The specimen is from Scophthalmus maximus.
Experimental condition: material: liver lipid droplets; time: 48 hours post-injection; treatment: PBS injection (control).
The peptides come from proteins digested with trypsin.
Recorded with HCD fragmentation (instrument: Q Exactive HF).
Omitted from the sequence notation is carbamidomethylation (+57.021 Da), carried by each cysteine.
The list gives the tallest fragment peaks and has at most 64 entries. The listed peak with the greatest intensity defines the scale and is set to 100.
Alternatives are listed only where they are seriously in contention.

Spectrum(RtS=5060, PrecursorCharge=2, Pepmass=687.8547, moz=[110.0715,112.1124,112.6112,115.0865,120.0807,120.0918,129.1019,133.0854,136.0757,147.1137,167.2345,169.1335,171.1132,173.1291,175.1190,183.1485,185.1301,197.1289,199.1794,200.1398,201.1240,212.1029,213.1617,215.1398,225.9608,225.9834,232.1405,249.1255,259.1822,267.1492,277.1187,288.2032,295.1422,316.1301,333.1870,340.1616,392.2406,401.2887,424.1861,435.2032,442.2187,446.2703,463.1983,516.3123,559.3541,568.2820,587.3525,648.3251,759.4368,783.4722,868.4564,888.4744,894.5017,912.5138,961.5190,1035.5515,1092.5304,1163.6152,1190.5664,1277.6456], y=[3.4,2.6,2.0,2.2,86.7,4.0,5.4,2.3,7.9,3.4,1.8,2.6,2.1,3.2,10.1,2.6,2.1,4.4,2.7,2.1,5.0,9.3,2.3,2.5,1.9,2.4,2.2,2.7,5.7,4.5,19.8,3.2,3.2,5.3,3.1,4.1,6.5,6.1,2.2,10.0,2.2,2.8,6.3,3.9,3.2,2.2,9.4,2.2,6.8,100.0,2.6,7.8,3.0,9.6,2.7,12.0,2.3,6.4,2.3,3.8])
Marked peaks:
- 175.1190: y1 +R
- 288.2032: y2 +I
- 401.2887: y3 +L
- 516.3123: y4 +D
- 587.3525: y5 +A
- 783.4722: y7 +PV
- 392.2406: y7++
- 912.5138: y8 +E
- 316.1301: b3 +(pyro)-QGF
- 463.1983: b4 +F
- 894.5017: y8-H2O
- 435.2032: a4
- 169.1335: int PV-CO
- 171.1132: int VA
- 197.1289: int PV
- 249.1255: int FE-CO
- 267.1492: int FF-CO
- 277.1187: int FE
- 295.1422: int FF
- 424.1861: int FFE
- 120.0807: immonium F
Candidate peptides: {"(pyro)-QGFFEPVADLIR": "99%"}
Mods: cyclisation to pyroglutamate on the N-terminus
Chemical formula: C65H95N15O18
Calculated mass: 1373.6980 Da
Matched intensity: 67%
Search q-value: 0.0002
Neutral mass: 1373.695 Da